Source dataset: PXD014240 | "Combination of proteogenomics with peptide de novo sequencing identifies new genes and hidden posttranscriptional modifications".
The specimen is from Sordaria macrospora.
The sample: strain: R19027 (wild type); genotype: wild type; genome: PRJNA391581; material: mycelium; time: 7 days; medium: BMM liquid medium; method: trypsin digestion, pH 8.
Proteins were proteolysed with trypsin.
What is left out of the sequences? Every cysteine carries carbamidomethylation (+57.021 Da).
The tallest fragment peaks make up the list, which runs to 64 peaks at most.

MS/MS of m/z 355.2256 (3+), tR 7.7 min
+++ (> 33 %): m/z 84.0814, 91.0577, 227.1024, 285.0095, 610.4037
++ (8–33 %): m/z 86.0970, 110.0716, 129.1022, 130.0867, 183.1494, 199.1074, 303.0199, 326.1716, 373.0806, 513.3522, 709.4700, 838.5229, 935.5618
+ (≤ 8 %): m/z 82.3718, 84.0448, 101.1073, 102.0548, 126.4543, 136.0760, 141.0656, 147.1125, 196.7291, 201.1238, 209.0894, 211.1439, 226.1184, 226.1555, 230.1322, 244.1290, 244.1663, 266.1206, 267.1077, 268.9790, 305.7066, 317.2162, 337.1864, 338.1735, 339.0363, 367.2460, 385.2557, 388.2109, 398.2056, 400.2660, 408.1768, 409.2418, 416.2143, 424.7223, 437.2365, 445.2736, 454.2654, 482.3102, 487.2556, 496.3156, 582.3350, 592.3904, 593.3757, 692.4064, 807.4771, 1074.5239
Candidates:
- KPEVPLRPK (confident, 99%)
Modified residues: none | Elemental formula: C49H86N14O12 | Calculated monoisotopic mass: 1062.6550 Da | Precursor mass error: +0.0 ppm | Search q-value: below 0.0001 | Protein's organism: Sordaria macrospora | Stretches of unproven order: none
Peak annotations:
  84.0448 imm E-H2O
  84.0814 imm K-NH3
  86.0970 imm L/I
  101.1073 a1
  102.0548 imm E
  129.1022 y1-H2O
  130.0867 y1-NH3
  147.1125 y1
  226.1555 b2
  244.1663 y2
  305.7066 y5^2
  326.1716 int. PEV
  337.1864 b3-H2O
  338.1735 b3-NH3
  367.2460 int. PLR
  400.2660 y3
  437.2365 b4-NH3
  454.2654 b4
  496.3156 y4-NH3
  513.3522 y4
  593.3757 y5-NH3
  610.4037 y5
  692.4064 int. PEVPLR
  709.4700 y6
  838.5229 y7
  935.5618 y8